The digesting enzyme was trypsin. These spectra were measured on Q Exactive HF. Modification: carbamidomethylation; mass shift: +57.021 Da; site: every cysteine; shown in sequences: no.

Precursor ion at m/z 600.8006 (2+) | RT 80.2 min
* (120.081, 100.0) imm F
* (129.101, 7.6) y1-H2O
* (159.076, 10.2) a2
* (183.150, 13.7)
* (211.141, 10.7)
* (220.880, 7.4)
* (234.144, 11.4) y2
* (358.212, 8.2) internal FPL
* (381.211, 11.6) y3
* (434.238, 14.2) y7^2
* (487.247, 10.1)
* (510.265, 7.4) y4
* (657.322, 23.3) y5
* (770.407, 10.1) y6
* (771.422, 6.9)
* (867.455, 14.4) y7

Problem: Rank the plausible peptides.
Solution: ADFPLFEFSK - near certain, 99%

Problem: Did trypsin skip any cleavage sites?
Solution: No site was missed.

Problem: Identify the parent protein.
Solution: dITP/XTP pyrophosphatase (SPD_1660, A0A0H2ZMR5, Streptococcus pneumoniae), residues 33 to 42.

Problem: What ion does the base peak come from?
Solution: At m/z 120.081: imm F, corresponding to the immonium ion of phenylalanine.